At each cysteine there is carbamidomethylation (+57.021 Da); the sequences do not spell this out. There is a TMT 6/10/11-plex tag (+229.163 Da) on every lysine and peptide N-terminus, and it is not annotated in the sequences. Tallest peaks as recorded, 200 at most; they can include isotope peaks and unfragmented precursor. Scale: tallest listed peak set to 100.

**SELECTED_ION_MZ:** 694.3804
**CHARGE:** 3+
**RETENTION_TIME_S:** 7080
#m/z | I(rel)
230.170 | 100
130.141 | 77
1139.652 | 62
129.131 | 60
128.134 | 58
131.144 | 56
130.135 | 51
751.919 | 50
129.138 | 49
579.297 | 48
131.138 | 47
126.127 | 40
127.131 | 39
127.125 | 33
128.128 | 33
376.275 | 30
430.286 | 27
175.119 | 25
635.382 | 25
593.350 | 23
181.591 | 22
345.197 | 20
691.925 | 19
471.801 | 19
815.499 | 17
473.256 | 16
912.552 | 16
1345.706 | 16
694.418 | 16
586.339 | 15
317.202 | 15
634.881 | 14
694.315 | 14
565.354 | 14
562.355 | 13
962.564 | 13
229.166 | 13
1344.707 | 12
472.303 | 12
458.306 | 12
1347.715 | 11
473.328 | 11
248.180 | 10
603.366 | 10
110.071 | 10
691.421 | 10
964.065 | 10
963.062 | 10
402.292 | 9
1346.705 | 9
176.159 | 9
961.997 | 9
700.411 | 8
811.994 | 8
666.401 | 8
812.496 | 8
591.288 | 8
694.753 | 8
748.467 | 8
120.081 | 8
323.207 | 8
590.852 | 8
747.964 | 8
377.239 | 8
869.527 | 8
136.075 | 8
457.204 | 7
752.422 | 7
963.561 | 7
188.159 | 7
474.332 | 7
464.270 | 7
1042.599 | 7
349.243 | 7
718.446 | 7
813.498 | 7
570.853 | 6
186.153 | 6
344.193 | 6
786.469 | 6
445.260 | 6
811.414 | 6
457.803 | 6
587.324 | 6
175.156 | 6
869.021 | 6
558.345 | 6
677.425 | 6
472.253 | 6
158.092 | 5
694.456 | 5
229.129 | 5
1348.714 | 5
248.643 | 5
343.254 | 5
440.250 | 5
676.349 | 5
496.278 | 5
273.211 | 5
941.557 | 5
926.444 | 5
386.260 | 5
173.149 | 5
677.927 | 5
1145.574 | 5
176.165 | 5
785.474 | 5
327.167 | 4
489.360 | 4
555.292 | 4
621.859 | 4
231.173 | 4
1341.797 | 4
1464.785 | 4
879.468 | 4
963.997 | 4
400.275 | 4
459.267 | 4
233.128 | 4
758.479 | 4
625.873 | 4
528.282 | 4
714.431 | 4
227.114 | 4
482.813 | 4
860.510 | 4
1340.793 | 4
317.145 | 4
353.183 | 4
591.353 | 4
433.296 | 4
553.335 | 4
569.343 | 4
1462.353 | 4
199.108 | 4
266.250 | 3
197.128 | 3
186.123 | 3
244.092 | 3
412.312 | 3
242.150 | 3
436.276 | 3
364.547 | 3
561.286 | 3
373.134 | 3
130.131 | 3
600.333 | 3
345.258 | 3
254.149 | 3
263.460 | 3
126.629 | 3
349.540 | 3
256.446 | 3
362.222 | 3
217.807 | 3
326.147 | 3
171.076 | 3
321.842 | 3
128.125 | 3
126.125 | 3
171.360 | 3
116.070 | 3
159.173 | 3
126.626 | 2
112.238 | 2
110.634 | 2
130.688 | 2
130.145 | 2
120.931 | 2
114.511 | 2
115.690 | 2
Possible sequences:
1) FSDPYSSRPPGVWK: high, 99%
Modified residues: only the fixed ones; Theoretical neutral mass: 2080.1148 Da; Explained intensity: 48%; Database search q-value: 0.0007; Precursor neutral mass: 2080.119 Da; Order taken from the database: S7-R8, G11-V12
Peak annotations: 376.275 -> y1, 562.355 -> y2, 718.446 -> y4, 815.499 -> y5, 912.552 -> y6, 621.859 -> y9++, 751.919 -> y11++, 377.239 -> b1, 464.270 -> b2, 579.297 -> b3, 676.349 -> b4, 926.444 -> b6, 569.343 -> y8-H2O++, 561.286 -> b3-H2O, 349.243 -> a1, 436.276 -> a2, 254.149 -> PGV internal, 591.288 -> PYSSR internal, 120.081 -> immonium F, 136.075 -> immonium Y, 230.170 -> whole tag, 126.125 -> reporter ion, 126.127 -> reporter ion, 127.125 -> reporter ion, 127.131 -> reporter ion, 128.125 -> reporter ion, 128.128 -> reporter ion, 128.134 -> reporter ion, 129.131 -> reporter ion, 129.138 -> reporter ion, 130.131 -> reporter ion, 130.135 -> reporter ion, 130.141 -> reporter ion, 130.145 -> reporter ion, 131.138 -> reporter ion, 131.144 -> reporter ion, 231.173 -> whole tag iso1, 752.422 -> y11++ iso1
Further peaks fit a co-eluting peptide: DQLKPTQLLQNVAR (3+, m/z 694.75): 175.119 -> y1, 459.267 -> y4, 473.256 -> b2, 586.339 -> b3, 587.324 -> y5, 700.411 -> y6, 813.498 -> y7, 941.557 -> y8, 1042.599 -> y9, 1139.652 -> y10

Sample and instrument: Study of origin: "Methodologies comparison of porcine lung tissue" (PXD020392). The analysed material came from Sus scrofa domesticus. The study compares lung proteomes of control pigs and pigs that breathed hydrogen sulfide, using this as a test case for MS2, SPS-MS3 and real-time-search MS3 acquisition of TMT-labelled peptides. All conditions are pooled in one TMT 11-plex, so each run holds a mix of control and H2S samples and differs only in acquisition method. Experimental condition: material: lung tissue; tmt mix: control and hydrogen sulfide inhalation lung samples; fraction: fraction 4. Protease: trypsin. Acquisition details: instrument Orbitrap Fusion Lumos, fragmentation HCD.